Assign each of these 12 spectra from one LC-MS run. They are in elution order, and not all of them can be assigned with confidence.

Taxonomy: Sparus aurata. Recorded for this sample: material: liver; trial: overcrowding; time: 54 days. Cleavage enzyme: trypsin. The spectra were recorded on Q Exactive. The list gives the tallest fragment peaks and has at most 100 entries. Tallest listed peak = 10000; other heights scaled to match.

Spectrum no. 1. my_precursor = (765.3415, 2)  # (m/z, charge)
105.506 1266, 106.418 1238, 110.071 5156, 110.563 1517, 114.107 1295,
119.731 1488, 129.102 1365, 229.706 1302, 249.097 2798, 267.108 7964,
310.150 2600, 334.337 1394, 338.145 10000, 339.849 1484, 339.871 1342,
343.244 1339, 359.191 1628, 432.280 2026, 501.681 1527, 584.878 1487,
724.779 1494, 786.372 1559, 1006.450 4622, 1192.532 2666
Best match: (ac)-SHAWGYAANNGPDK
ID confidence: strong, 90%
Labelled peaks:
110.071,immonium H
129.102,y1-H2O+
249.097,b2-H2O+
267.108,b2+
310.150,a3+
338.145,b3+
359.191,y3+
786.372,y8+
1006.450,y10+
1192.532,y11+

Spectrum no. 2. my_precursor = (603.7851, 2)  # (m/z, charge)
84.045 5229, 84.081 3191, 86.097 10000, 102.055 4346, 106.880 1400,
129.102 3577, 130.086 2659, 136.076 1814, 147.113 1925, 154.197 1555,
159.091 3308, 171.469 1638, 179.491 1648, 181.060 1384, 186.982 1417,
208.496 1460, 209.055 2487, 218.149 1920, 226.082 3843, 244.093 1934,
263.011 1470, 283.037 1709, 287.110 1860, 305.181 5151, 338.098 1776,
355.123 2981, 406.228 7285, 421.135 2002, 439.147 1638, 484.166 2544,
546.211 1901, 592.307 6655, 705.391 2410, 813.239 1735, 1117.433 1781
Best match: ENEEIWTSAK
ID confidence: very strong, 99%
Labelled peaks:
84.045,immonium E-H2O
84.081,immonium K-NH3
86.097,immonium L/I
102.055,a1+
129.102,y1-H2O+
130.086,y1-NH3+
147.113,y1+
159.091,immonium W
218.149,y2+
226.082,b2-H2O+
244.093,b2+
305.181,y3+
355.123,b3-H2O+
406.228,y4+
484.166,b4-H2O+
592.307,y5+
705.391,y6+

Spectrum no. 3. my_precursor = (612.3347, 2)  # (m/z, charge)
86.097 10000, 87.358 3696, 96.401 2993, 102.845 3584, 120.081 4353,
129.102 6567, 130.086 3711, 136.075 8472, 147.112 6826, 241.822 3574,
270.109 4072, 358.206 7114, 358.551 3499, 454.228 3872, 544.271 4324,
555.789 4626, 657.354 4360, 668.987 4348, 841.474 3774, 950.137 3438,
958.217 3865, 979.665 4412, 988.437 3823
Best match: LPGDAILGEPNK
ID confidence: very strong, 99%
Labelled peaks:
86.097,immonium L/I
129.102,y1-H2O+
130.086,y1-NH3+
147.112,y1+
270.109,internal-PGD
358.206,y3+
454.228,b5+
544.271,y5+
555.789,y11++
657.354,y6+
841.474,y8+

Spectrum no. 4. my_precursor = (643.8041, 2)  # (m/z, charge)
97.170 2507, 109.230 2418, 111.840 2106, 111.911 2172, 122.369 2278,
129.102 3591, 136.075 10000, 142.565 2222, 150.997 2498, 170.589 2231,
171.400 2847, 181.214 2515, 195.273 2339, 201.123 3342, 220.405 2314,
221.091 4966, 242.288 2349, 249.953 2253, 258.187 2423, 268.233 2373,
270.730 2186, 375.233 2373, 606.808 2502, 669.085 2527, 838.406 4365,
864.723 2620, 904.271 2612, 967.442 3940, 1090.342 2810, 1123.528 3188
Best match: YGVESFNDSLR
ID confidence: very strong, 99%
Labelled peaks:
136.075,immonium Y
221.091,b2+
375.233,y3+
838.406,y7+
967.442,y8+
1123.528,y10+

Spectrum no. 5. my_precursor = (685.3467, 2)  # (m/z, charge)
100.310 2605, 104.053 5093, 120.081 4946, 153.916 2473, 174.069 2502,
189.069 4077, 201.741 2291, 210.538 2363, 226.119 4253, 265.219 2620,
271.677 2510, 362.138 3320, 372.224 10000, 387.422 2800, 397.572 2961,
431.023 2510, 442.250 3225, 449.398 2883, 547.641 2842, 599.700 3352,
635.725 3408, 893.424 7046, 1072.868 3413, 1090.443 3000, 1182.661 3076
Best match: MGMTTYTIVPQK
ID confidence: weak, 60%
Labelled peaks:
104.053,immonium M
189.069,b2+
372.224,y3+

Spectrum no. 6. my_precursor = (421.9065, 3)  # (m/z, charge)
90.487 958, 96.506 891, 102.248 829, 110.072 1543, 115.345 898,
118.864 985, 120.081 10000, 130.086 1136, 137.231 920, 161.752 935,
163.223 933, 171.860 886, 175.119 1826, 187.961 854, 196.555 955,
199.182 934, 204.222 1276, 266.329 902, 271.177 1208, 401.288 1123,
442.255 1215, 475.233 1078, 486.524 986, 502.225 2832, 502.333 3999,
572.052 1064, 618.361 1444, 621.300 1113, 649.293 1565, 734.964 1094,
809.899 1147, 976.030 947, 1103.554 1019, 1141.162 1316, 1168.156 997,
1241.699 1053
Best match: TRDEFLTLIR
ID confidence: very strong, 99%
Labelled peaks:
120.081,immonium F
175.119,y1+
271.177,y2-NH3+
401.288,y3+
502.225,b4+
502.333,y4+
621.300,a5+
649.293,b5+

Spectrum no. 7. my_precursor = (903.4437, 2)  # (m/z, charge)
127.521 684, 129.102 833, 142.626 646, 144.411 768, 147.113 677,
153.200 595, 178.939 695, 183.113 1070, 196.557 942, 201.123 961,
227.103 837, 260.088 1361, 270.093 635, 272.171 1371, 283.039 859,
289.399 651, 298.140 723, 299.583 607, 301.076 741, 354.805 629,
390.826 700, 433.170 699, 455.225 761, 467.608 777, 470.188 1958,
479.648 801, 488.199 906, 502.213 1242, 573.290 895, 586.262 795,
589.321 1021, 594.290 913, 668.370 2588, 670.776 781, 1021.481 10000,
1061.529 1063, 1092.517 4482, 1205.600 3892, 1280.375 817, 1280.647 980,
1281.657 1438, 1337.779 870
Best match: EVSDGIIAPGYDEEALK
ID confidence: strong, 90%
Labelled peaks:
129.102,y1-H2O+
147.113,y1+
201.123,a2+
260.088,internal-SDG
298.140,b3-H2O+
433.170,internal-PGYD
470.188,b5-H2O+
488.199,b5+
589.321,y5+
594.290,y11-H2O++
1021.481,y9+
1092.517,y10+
1205.600,y11+

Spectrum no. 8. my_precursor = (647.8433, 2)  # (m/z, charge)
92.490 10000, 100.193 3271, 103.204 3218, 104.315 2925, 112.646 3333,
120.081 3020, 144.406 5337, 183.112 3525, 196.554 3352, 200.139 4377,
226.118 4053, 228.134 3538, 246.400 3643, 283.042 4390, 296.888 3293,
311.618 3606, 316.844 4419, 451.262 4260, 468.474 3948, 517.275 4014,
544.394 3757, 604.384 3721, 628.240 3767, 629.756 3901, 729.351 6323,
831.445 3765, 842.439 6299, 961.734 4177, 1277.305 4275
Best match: INPQLYDYLR
ID confidence: strong, 90%
Labelled peaks:
200.139,a2+
228.134,b2+
451.262,y3+
729.351,y5+
842.439,y6+

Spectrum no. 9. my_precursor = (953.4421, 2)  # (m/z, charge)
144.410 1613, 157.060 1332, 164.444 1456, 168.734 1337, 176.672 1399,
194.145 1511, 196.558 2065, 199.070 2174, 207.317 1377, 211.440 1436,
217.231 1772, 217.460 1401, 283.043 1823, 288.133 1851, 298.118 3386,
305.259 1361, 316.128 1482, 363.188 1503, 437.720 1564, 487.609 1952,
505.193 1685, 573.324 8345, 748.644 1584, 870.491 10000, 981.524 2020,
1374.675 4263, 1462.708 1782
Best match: EWESPDYEPSLPISEK
ID confidence: strong, 90%
Labelled peaks:
288.133,a2+
298.118,b2-H2O+
316.128,b2+
363.188,y3+
505.193,internal-PDYE
573.324,y5+
870.491,y8+
981.524,y9-H2O+
1374.675,y12+

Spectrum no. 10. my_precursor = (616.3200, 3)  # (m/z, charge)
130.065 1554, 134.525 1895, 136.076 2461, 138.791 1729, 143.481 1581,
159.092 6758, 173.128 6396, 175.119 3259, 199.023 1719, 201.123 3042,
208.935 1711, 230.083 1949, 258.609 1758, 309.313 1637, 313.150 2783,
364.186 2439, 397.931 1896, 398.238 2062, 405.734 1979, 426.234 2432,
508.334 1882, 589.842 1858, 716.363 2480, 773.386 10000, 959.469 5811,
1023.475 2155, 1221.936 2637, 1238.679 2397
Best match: TVYVPSGALWGGQDIQR
ID confidence: strong, 90%
Labelled peaks:
136.076,immonium Y
159.092,immonium W
173.128,a2+
175.119,y1+
201.123,b2+
313.150,internal-PSGA
364.186,b3+
426.234,internal-PSGAL
716.363,y6+
773.386,y7+
959.469,y8+

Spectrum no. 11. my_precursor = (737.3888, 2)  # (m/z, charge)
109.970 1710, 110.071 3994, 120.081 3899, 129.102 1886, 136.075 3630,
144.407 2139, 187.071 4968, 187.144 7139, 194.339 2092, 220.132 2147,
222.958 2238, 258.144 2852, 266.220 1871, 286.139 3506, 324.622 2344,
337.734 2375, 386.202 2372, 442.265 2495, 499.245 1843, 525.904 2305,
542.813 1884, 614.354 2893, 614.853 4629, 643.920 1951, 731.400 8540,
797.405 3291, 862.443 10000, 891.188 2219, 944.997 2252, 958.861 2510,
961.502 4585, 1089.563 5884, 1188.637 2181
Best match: DAVVGAVMGGVELTR
ID confidence: strong, 90%
Labelled peaks:
187.071,b2+
258.144,a3+
286.139,b3+
731.400,y7+
862.443,y8+
961.502,y9+
1089.563,y11+
1188.637,y12+

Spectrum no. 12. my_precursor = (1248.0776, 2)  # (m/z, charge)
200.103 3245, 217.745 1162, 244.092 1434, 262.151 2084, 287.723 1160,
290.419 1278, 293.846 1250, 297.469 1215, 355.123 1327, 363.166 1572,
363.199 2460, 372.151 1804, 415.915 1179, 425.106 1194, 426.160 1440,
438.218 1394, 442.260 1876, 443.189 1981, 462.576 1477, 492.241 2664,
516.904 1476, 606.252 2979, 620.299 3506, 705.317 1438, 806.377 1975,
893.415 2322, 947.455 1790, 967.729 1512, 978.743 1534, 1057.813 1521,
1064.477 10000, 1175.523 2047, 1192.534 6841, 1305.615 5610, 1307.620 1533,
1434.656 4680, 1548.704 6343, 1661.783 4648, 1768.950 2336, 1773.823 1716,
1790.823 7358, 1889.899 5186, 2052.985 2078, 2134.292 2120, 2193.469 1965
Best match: GDAQAYVELNELQGNSWQETSR
ID confidence: very strong, 99%
Labelled peaks:
200.103,internal-AQ
244.092,b3+
262.151,y2+
355.123,b4-NH3+
363.166,internal-QAY
363.199,y3+
372.151,b4+
426.160,b5-NH3+
443.189,b5+
492.241,y4+
606.252,b6+
620.299,y5+
705.317,b7+
806.377,y6+
893.415,y7+
947.455,b9+
1064.477,y9+
1175.523,y10-NH3+
1192.534,y10+
1305.615,y11+
1434.656,y12+
1548.704,y13+
1661.783,y14+
1773.823,y15-NH3+
1790.823,y15+
1889.899,y16+
2052.985,y17+